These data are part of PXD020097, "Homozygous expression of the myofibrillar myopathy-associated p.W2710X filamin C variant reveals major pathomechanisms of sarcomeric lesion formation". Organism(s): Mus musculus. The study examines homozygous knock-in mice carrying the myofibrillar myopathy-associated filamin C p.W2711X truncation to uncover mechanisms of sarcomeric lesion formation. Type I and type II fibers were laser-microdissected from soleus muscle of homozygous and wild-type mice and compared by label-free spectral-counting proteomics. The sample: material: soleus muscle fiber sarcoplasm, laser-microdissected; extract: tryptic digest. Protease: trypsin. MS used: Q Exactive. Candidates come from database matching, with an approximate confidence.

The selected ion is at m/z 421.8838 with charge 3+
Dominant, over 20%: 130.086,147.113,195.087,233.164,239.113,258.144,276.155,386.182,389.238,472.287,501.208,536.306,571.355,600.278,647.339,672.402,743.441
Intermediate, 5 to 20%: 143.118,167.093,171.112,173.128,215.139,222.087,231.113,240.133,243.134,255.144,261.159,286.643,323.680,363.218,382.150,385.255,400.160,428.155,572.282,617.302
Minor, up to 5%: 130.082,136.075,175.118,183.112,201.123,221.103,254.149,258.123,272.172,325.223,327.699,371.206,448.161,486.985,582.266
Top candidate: THFDVQFLEK
Assignment confidence: 0.99
Formula: C59H86N14O17
Precursor mass error: +0.0 ppm
Explained intensity: 58%
Cleavages seen: 8 of 9
Taxon: Mus musculus
Precursor neutral mass: 1262.630 Da
Peptide ends: one end was not made by the enzyme
Order taken from the database: T1-H2
Annotated peaks:
ion	m/z
b_2	239.11
b_4	501.21
y_2-18	258.14
y_4	536.31
y_2	276.16
y_5-17	647.34
y_3	389.24
FL-28 internal	233.16
b_3	386.18
b_5	600.28
y_1	147.11
y_1-17	130.09
a_5	572.28
HFD internal	400.16
FL internal	261.16
LE-28 internal	215.14
y_5-18^2+	323.68
LE internal	243.13
b_5-18	582.27
b_2-18	221.10